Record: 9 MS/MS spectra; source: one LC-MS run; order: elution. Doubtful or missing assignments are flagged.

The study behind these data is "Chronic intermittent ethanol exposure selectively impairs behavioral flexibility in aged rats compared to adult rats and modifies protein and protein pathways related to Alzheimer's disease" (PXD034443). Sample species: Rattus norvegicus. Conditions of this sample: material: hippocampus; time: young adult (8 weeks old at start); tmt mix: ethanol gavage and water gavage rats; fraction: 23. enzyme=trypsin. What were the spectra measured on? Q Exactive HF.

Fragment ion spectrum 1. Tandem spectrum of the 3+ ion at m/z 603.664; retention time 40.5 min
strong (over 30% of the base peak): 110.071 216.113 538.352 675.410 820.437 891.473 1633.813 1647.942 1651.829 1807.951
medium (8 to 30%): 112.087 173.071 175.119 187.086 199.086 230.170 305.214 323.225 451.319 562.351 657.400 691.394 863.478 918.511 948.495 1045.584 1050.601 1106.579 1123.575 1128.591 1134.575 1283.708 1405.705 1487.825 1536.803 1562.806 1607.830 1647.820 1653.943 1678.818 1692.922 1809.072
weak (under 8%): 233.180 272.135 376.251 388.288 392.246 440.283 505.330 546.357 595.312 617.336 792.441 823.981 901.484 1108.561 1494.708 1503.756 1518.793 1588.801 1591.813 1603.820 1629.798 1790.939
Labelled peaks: nothing assigned
Hits: none found

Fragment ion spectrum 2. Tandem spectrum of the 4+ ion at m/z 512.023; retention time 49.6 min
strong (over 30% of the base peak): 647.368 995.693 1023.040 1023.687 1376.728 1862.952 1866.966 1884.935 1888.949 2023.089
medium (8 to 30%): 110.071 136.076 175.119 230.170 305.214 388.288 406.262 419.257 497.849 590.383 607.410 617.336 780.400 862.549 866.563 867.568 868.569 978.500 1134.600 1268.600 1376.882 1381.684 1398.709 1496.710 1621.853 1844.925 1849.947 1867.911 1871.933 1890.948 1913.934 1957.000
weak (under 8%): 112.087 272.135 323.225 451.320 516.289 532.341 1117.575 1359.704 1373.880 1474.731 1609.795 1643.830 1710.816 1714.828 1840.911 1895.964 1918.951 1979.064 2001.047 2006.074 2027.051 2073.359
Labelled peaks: y1 +R 175.12, y4 +NLN 516.29, y5 +T 617.34, y6 +Y 780.40, y8 +PT 978.50, y9 +R 1134.60, y11 +IE[+21.9819] 1398.71, b1 +[+304.2071]-N 419.26, b2 +L 532.34, b3 +D 647.37, b11 1643.83, y2-NH3 272.14, y9-NH3 1117.58, y10-NH3 1268.60, y11-NH3 1381.68, y12-NH3 1496.71, y13-NH3 1609.80, p++ 1023.04, R-NH3 immonium 112.09, Y immonium 136.08, whole tag 305.21
Hits:
- [+304.2071]-NLDIERPTYTNLNR and a sodium ion in place of a proton (+21.982 Da), position not fixed by the fragments | 90%

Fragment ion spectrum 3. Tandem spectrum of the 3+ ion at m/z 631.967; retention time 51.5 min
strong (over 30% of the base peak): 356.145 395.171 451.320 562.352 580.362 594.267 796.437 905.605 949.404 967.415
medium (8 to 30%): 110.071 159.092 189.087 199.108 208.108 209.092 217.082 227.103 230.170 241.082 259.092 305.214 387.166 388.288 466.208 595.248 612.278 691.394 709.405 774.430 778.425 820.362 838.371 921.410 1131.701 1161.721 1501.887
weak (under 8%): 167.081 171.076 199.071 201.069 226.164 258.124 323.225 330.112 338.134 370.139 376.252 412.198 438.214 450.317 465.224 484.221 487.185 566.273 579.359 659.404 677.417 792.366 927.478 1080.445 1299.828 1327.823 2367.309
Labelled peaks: y1 +K[+304.2071] 451.32, y1++ 226.16, y2 +E 580.36, y3 +E 709.41, y4 +S 796.44, y5 +M 927.48, b3 +QPW 412.20, b5 +AE 612.28, b7 +PE 838.37, b8 +E 967.42, y2-H2O 562.35, y3-H2O 691.39, y4-H2O 778.43, b2-H2O 208.11, b2-NH3 209.09, b3-NH3 395.17, b4-H2O 465.22, b4-NH3 466.21, b5-H2O 594.27, b5-NH3 595.25, b7-H2O 820.36, b8-H2O 949.40, b9-H2O 1080.45, SE-CO internal 189.09, SE-H2O internal 199.07, EP-CO internal 199.11, SE internal 217.08, EP internal 227.10, EE-H2O internal 241.08, WA internal 258.12, EE internal 259.09, EPE-H2O internal 338.13, EPE internal 356.15, WAE internal 387.17, PWAE internal 484.22, PEEM internal 487.19, W immonium 159.09, whole tag 305.21
Hits:
- QPWAEPEEMSEEK[+304.2071] | 99%
Formula: C76[13C]7H125N17[15N]2O29S
Monoisotopic mass: 1892.8787 Da
From protein: Vesicular glutamate transporter 1 (Slc17a7, Q62634)
Location: 495-507

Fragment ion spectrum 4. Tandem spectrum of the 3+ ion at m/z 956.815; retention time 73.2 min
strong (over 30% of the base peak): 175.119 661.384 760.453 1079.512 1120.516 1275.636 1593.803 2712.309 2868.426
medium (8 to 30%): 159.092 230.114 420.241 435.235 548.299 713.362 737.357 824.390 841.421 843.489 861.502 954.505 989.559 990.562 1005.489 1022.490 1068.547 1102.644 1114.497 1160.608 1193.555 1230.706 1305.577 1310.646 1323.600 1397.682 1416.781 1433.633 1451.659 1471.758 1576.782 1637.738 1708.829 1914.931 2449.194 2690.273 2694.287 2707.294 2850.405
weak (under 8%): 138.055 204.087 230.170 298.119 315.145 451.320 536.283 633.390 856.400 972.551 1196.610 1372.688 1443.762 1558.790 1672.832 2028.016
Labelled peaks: y1 +R 175.12, y3 +PY 435.24, y4 +T 536.28, y6 +SN 737.36, y7 +S 824.39, y9 +PT 1022.49, y10 +G 1079.51, y11 +N 1193.56, b1 +[+304.2071]-D 420.24, b2 +Q 548.30, b3 +L 661.38, b4 +V 760.45, b5 +T 861.50, b6 +Q 989.56, b7 +L 1102.64, b8 +Q 1230.71, b9 +W 1416.78, y12-NH3 1305.58, y13-NH3 1433.63, b5-H2O 843.49, a3 633.39, W immonium 159.09, b6 isotope 990.56
Hits:
- [+304.2071]-DQLVTQLQWQENGPTSSNTPYR as its M+2 isotope | 85%
- [+304.2071]-DQLVTQLQWQEN[+0.9840]GPTSSNTPYR as its M+1 isotope | 10%
Formula: C118[13C]7H193N33[15N]2O42
Monoisotopic mass: 2865.4218 Da

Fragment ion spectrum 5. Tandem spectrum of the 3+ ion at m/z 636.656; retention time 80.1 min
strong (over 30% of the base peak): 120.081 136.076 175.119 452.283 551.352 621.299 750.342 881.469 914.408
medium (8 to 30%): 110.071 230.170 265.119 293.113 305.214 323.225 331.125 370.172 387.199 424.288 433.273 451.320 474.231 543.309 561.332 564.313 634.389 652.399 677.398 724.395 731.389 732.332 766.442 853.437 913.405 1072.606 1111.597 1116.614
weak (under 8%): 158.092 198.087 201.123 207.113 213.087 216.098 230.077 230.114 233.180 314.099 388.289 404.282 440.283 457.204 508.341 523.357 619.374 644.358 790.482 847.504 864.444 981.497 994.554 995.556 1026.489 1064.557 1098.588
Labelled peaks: y1 +R 175.12, y3 +PD 387.20, y4 +S 474.23, y5 +F 621.30, y6 +E 750.34, y7 +Y 913.41, y7++ 457.20, y8 +I 1026.49, b1 +[+304.2071]-F 452.28, b2 +V 551.35, b3 +T 652.40, b4 +N 766.44, b5 +D 881.47, b6 +I 994.55, y1-NH3 158.09, y3-NH3 370.17, y6-H2O 732.33, b3-H2O 634.39, b5-NH3 864.44, a1 424.29, a2 523.36, TN-H2O internal 198.09, VT internal 201.12, PD internal 213.09, TN internal 216.10, ND internal 230.08, YE-CO internal 265.12, YE internal 293.11, TND internal 331.13, F immonium 120.08, Y immonium 136.08, whole tag 305.21, y7 isotope 914.41, b6 isotope 995.56
Hits:
- [+304.2071]-FVTNDIYEFSPDR as its M+1 isotope | 99%
Formula: C81[13C]7H128N18[15N]2O27
Monoisotopic mass: 1905.9433 Da
From protein: Layilin (Layn, A0ABK0L4T7)
Location: 350-362

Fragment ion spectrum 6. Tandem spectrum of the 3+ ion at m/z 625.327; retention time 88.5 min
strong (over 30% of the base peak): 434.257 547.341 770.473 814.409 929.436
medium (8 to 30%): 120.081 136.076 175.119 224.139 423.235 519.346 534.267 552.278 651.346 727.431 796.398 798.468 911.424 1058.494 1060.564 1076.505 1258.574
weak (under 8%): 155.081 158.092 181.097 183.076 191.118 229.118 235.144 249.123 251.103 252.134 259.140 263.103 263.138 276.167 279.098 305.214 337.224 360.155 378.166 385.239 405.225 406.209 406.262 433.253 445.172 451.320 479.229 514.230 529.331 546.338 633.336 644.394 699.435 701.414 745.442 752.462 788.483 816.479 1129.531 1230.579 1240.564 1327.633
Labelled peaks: y1 +R 175.12, y2 +T 276.17, y3 +F 423.24, y4 +E 552.28, y5 +V 651.35, y6 +Y 814.41, y7 +D[-18.0106] 911.42, y8 +F 1058.49, y9 +A 1129.53, y10 +T 1230.58, y11 +P 1327.63, b1 +[+304.2071]-E 434.26, b2 +L 547.34, b3 +P 644.39, b4 +T 745.44, b5 +A 816.48, b7 +FD[-18.0106] 1060.56, y1-NH3 158.09, y2-NH3 259.14, y3-H2O 405.23, y3-NH3 406.21, y4-H2O 534.27, y5-H2O 633.34, y6-H2O 796.40, b2-H2O 529.33, b4-H2O 727.43, b5-H2O 798.47, a1 406.26, a2 519.35, a5 788.48, VE internal 229.12, YV-CO internal 235.14, FT internal 249.12, YV internal 263.14, D[-18.0106]YV internal 360.16, EFT internal 378.17, PTAFD[-18.0106] internal 514.23, F immonium 120.08, Y immonium 136.08, whole tag 305.21
Hits:
- [+304.2071]-ELPTAFD[-18.0106]YVEFTR | 80%

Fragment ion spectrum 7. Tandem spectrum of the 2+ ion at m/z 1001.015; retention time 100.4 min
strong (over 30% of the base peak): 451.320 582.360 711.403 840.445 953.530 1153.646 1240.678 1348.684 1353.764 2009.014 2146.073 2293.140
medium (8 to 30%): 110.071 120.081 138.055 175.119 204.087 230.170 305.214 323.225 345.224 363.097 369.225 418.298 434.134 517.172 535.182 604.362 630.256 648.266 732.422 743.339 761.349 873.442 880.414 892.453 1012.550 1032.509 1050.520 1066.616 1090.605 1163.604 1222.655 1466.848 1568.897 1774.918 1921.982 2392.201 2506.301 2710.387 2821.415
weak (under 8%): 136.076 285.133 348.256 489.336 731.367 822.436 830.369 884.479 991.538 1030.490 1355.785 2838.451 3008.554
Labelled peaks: y1 +K[+304.2071] 451.32, y2 +M 582.36, y3 +E 711.40, y4 +E 840.45, y5 +L 953.53, y6 +L 1066.62, y7 +S 1153.65, y8 +S 1240.68, y9 +L 1353.76, y10 +L 1466.85, b3 +C[+57.0215]SD 363.10, b4 +A 434.13, b5 +T 535.18, b6 +L 648.27, b7 +L 761.35, y4-H2O 822.44, b5-H2O 517.17, b6-H2O 630.26, b7-H2O 743.34, b8-H2O 830.37, b10-H2O 1030.49, whole tag 305.21
Hits:
- C[+57.0215]SDATLLSSLLEEMK[+304.2071] | 99%
Formula: C78[13C]7H146N18[15N]2O30S2
Monoisotopic mass: 2000.0131 Da
From protein: AP-3 complex subunit delta-1 (Ap3d1, F7F0K5)
Location: 1184-1198

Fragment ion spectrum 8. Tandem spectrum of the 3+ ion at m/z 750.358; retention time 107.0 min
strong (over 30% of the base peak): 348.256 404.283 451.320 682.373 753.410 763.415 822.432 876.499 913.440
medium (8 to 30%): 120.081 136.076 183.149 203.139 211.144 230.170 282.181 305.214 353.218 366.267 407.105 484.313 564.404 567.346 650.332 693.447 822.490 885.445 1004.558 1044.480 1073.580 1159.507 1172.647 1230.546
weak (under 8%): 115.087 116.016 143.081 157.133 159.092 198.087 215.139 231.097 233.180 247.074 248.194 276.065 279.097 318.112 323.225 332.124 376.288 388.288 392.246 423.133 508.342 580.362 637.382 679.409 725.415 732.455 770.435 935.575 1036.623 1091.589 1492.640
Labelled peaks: y2 +AL 203.14, y5 +PLA 484.31, b1 +[+304.2071]-V 404.28, b2 +Y 567.35, b3 +D 682.37, b4 +A 753.41, b5 +C[+57.0215] 913.44, b6 +M 1044.48, b7 +D 1159.51, b8 +A 1230.55, b10 +FD 1492.64, a1 376.29, a4 725.42, a5 885.45, AA-CO internal 115.09, AA internal 143.08, LP-CO internal 183.15, LP internal 211.14, MD internal 247.07, DC[+57.0215] internal 276.07, YD internal 279.10, PLA internal 282.18, MDA internal 318.11, PLAA internal 353.22, C[+57.0215]MD internal 407.11, FDC[+57.0215] internal 423.13, F immonium 120.08, Y immonium 136.08, whole tag 305.21
Hits:
- [+304.2071]-VYDAC[+57.0215]MDAFDC[+57.0215]LPLAAL | 99%
Formula: C93[13C]7H154N20[15N]2O30S3
Monoisotopic mass: 2248.0539 Da
From protein: Protein phosphatase 3 catalytic subunit alpha (Ppp3ca, P63329)
Location: 174-190

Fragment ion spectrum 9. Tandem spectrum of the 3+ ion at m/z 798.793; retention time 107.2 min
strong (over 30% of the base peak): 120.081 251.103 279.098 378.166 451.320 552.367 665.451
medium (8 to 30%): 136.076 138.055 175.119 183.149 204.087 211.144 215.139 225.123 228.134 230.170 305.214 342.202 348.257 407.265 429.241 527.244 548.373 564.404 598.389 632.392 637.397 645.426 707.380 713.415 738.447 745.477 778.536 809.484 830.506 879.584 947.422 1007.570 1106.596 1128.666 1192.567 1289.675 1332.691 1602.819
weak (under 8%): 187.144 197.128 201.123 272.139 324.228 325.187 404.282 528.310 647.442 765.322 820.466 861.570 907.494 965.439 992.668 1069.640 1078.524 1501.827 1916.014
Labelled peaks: y1 +K[+304.2071] 451.32, y2 +T 552.37, y3 +L 665.45, y4 +L 778.54, y5 +T 879.58, y6 +L 992.67, b2 +DY 279.10, b3 +V 378.17, b6 +LNC[+57.0215] 765.32, b8 +SI 965.44, b9 +L 1078.52, b10 +N 1192.57, y3-H2O 647.44, y3-H2O++ 324.23, y5-H2O 861.57, b8-H2O 947.42, a2 251.10, PL-CO internal 183.15, LT-CO internal 187.14, LT-H2O internal 197.13, SI internal 201.12, PL internal 211.14, LT internal 215.14, LN internal 228.13, LNP internal 325.19, Y immonium 136.08, whole tag 305.21
Hits:
- DYVLNC[+57.0215]SILNPLLTLLTK[+304.2071] | 99%
Formula: C103[13C]7H185N23[15N]2O31S
Monoisotopic mass: 2393.3565 Da
From protein: Importin subunit alpha (Kpna6, Q3KR98)
Location: 208-225